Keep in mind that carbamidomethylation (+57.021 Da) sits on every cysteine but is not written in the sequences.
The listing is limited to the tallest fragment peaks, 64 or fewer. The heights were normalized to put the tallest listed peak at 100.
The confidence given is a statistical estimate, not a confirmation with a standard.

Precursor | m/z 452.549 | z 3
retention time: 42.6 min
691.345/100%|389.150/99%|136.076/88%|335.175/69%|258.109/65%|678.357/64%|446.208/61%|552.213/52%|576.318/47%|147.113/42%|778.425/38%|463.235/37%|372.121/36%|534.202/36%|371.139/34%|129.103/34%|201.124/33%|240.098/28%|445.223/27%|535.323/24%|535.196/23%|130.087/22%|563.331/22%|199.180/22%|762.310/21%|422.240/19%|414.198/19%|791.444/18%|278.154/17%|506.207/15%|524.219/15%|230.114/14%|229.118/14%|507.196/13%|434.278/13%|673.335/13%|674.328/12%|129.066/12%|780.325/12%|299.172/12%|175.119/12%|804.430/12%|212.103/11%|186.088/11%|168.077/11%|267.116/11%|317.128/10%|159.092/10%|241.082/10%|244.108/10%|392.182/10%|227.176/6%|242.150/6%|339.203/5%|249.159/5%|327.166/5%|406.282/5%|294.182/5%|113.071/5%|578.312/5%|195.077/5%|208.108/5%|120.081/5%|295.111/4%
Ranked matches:
1. QEMYIDLQGMK - 99%
Modified residues: none; Formula: C58H94N14O19S2; Calculated mass: 1354.6261 Da; Share of listed intensity explained: 73%; Cleavages seen: 9 of 10; Precursor neutral mass: 1354.625 Da; Residues the ladder does not order: Q1-E2
Peak assignments:
- y6, 691.345
- b3, 389.150
- imm Y, 136.076
- y3, 335.175
- b2, 258.109
- y4-NH3, 446.208
- b4, 552.213
- y5, 576.318
- y1, 147.113
- y4, 463.235
- b3-NH3, 372.121
- b4-H2O, 534.202
- b3-H2O, 371.139
- y1-H2O, 129.103
- internal ID-CO, 201.124
- b2-H2O, 240.098
- y4-H2O, 445.223
- y1-NH3, 130.087
- b6-H2O, 762.310
- internal DLQG, 414.198
- y2, 278.154
- a4, 524.219
- a2, 230.114
- internal ID, 229.118
- y6-H2O, 673.335
- b6, 780.325
- internal LQG, 299.172
- y7, 804.430
- internal QG, 186.088
- internal MY-CO, 267.116
- internal QGM, 317.128
- b2-NH3, 241.082
- internal YID, 392.182
- internal LQ, 242.150
- internal MY, 295.111

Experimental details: Sample: Homo sapiens. Protein digestion was performed with trypsin. Peptide fragmentation: HCD.